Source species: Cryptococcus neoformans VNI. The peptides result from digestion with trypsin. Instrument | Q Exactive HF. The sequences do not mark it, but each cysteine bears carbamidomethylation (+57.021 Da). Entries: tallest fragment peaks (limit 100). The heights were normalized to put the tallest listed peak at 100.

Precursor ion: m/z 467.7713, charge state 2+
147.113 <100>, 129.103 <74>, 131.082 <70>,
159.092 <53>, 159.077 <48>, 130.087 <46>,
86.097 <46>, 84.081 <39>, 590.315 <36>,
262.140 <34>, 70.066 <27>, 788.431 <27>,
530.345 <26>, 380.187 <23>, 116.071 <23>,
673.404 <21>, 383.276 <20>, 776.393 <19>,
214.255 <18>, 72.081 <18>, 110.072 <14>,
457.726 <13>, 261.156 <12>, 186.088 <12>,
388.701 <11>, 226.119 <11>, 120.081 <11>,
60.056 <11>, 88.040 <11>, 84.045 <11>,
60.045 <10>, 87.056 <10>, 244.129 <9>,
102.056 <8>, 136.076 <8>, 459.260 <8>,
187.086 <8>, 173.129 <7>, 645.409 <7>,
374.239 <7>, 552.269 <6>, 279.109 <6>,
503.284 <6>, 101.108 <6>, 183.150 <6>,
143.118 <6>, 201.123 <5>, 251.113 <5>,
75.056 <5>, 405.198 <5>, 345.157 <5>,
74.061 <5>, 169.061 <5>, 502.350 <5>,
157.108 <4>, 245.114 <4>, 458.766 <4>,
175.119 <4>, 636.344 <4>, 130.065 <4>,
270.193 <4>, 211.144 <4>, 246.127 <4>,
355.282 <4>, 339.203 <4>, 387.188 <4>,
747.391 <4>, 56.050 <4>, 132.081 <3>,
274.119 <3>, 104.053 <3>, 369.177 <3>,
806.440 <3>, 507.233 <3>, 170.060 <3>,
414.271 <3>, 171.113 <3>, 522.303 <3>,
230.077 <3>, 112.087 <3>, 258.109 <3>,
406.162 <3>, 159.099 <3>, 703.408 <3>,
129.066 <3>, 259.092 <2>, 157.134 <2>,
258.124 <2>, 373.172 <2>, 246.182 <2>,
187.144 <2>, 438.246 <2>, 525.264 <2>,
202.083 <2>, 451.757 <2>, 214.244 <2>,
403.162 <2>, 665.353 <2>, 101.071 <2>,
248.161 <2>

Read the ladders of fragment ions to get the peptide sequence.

From precursor m/z 467.7713 and charge 2+, the neutral mass comes to 933.528 Da.

y series, read from the C-terminus, starting from water plus a proton (19.018):
y1 147.113: +128.095 = K
y2 262.140: +115.027 = D
y3 405.198: +143.058 = E(+14.02)
y4 552.269: +147.071 = F
y5 665.353: +113.084 = L/I
Last y -> MH+ (whole peptide): 269.18 = a gap consistent with L/I + R

b ladder from the N-terminus, baseline proton = 1.007:
b2 270.193: +269.186 = a gap consistent with L/I + R
b3 383.276: +113.083 = L/I
b4 530.345: +147.069 = F
b5 673.404: +143.059 = E(+14.02)
b6 788.431: +115.027 = D
MH+ less water exceeds the last b ion by 128.09, corresponding to K

Reading, N- to C-terminus: <269.186>LFE(+14.02)DK (unresolved stretches are given as masses). L = Leu or Ile.

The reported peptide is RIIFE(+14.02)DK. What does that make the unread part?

RI weighs 269.185, for the gap of 269.186.
Whole peptide: calculated 933.528 Da, measured 933.528.

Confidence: 0.90
Marked peaks: y1 147.113, y1-H2O 129.103, y1-NH3 130.087, Imm-L/I 86.097, Imm-K-NH3 84.081, y2 262.140, b6 788.431, b4 530.345, b5 673.404, b3 383.276, Imm-F 120.081, Imm-D 88.040, y2-H2O 244.129, prec-NH3^2 459.260, a5 645.409, y4 552.269, Imm-K 101.108, y3 405.198, a4 502.350, y2-NH3 245.114, prec-H2O^2 458.766, b2 270.193, a3 355.282, y3-H2O 387.188, Imm-R-NH3 112.087, int. FE(+14.02)D 406.162, y5 665.353